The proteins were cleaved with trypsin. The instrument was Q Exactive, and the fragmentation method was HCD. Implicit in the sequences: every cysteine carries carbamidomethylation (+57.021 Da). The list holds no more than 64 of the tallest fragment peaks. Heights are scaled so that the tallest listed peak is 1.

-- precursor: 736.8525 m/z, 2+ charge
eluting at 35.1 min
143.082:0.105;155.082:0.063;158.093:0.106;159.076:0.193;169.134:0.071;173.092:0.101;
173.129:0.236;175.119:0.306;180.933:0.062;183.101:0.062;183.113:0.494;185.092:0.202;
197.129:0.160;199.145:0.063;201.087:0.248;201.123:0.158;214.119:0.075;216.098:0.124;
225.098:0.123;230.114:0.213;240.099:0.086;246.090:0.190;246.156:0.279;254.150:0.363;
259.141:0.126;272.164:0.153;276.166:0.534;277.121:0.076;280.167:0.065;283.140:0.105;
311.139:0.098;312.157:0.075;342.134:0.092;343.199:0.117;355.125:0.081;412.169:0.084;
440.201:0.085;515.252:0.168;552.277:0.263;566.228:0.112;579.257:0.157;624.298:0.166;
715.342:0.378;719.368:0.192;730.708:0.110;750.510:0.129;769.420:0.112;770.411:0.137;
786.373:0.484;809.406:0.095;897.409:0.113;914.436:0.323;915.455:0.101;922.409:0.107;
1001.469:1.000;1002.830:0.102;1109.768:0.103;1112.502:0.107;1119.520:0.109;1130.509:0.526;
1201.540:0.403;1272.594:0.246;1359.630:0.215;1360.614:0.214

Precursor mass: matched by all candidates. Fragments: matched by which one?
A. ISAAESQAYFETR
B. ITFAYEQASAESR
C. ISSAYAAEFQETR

ISAAESQAYFETR, listed as A. Matched b and y ions per candidate: 14 for A, 2 for B and 5 for C.

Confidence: almost certain, 99%
Explained peaks: 143.08 internal-AA | 158.09 y1-17 | 159.08 internal-SA | 173.09 internal-AE-28 | 173.13 a2 | 175.12 y1 | 183.11 b2-18 | 201.09 internal-AE | 201.12 b2 | 216.10 internal-SQ | 230.11 internal-SAA | 254.15 b3-18 | 259.14 y2-17 | 272.16 b3 | 276.17 y2 | 277.12 internal-FE | 311.14 internal-YF | 343.20 b4 | 552.28 y4 | 715.34 y5 | 786.37 y6 | 897.41 y7-17 | 914.44 y7 | 1001.47 y8 | 1112.50 y9-18 | 1130.51 y9 | 1201.54 y10 | 1272.59 y11 | 1359.63 y12